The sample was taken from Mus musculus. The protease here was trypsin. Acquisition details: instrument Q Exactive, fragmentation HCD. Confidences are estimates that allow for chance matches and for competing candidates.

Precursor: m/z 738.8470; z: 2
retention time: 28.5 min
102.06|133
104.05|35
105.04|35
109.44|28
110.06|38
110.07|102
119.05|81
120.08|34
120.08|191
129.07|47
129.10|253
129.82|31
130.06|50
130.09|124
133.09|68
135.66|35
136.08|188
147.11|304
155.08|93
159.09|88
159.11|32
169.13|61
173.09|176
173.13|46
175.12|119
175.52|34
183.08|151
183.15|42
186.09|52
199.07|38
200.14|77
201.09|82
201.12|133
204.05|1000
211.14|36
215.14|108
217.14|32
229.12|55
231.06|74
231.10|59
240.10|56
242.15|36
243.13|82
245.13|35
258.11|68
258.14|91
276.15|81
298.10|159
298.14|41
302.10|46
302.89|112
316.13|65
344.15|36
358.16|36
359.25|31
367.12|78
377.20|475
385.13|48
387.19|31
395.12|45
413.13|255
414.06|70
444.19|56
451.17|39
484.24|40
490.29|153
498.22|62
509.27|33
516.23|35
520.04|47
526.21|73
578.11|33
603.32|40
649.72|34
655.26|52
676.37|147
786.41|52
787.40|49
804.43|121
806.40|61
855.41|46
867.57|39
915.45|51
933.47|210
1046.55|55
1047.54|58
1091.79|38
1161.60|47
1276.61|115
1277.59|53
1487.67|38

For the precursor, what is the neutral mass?
The m/z less the proton mass (1.00728), all multiplied by 2, is 1475.679 Da.

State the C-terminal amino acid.
K, lysine.

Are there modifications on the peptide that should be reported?
No modifications to list.

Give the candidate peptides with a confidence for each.
EADDLEQWITEK
Confidence: 99%

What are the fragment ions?
102.06 a1 | 129.10 y1-H2O | 130.09 y1-NH3 | 147.11 y1 | 159.09 imm(W) | 173.09 a2 | 183.08 b2-H2O | 201.09 b2 | 258.14 y2-H2O | 276.15 y2 | 298.10 b3-H2O | 302.10 internal-ADD | 344.15 internal-DDL | 358.16 internal-DLE | 377.20 y3 | 413.13 b4-H2O | 444.19 internal-EQW | 490.29 y4 | 526.21 b5-H2O | 655.26 b6-H2O | 676.37 y5 | 786.41 y6-H2O | 787.40 y6-NH3 | 804.43 y6 | 915.45 y7-H2O | 933.47 y7 | 1046.55 y8 | 1276.61 y10

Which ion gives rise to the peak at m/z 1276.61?
The annotation at m/z 1276.61 is y10, which stands for the last 10 residues (DDLEQWITEK), charge 1+.